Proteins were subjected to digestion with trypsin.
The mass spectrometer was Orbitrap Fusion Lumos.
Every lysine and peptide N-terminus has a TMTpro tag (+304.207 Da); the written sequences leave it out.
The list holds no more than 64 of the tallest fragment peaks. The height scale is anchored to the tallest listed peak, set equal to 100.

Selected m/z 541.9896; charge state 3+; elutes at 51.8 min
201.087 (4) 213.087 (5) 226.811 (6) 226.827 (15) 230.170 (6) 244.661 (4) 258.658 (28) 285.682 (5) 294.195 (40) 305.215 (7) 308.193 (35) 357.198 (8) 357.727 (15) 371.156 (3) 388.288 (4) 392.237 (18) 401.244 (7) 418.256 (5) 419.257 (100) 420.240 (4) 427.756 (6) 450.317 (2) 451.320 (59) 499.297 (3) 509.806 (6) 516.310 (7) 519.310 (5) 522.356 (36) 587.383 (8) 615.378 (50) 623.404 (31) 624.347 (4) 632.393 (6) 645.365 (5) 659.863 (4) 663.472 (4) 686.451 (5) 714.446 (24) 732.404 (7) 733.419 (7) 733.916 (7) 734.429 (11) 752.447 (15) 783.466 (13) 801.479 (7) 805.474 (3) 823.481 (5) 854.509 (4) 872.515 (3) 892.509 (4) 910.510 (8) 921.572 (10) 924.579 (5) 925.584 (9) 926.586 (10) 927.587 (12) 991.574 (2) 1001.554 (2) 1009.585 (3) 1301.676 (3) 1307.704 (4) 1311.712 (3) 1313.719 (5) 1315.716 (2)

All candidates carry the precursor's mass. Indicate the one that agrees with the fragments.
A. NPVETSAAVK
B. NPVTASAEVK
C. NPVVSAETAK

C fits best.

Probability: 99%
Fragment ions:
int. AE 201.09
cleaved tag 305.22
b1 419.26
y1 451.32
b2 516.31
y2 522.36
a3 587.38
b3 615.38
y3 623.40
a4 686.45
b4 714.45
y4 752.45
b5-H2O 783.47
b5 801.48
y5-H2O 805.47
y5 823.48
b6-H2O 854.51
b6 872.52
y6-H2O 892.51
y6 910.51
y7-H2O 991.57
b7 1001.55
y7 1009.59